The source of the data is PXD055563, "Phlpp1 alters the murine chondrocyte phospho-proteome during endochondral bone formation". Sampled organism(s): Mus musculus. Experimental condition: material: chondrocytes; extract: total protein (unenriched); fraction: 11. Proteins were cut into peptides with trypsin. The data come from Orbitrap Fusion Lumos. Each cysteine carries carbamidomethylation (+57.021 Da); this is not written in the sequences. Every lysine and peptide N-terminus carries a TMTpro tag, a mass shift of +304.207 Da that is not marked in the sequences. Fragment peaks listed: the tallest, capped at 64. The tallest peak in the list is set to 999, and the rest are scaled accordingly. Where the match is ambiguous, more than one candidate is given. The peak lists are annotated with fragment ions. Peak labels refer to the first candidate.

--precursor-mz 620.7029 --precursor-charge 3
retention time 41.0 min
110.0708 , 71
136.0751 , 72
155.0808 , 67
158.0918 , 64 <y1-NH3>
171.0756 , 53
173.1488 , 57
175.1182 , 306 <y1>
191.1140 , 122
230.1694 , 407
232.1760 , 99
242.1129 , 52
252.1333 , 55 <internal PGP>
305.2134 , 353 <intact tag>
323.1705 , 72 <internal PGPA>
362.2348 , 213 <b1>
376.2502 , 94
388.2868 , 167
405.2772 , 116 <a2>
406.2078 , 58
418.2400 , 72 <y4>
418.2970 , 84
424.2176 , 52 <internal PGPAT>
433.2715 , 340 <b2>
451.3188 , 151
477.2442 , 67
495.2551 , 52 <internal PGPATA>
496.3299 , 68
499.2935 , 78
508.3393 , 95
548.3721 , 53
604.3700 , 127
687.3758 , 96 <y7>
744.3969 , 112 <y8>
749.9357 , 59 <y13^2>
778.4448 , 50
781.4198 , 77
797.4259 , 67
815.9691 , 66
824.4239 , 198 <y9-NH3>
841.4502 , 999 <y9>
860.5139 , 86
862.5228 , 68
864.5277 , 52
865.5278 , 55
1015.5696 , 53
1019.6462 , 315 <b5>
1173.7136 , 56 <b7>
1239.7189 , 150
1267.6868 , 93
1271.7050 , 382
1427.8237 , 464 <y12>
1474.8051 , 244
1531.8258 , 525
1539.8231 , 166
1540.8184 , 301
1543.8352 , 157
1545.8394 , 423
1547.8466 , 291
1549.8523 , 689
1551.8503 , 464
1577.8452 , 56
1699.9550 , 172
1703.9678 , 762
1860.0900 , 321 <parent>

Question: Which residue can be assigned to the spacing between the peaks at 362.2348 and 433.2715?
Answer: It works out to 71.0367, which fits alanine (A) (residue mass 71.0371).

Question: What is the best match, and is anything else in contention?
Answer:
1) GAPGKPGPATATAR, firm

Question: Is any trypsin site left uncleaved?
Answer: None.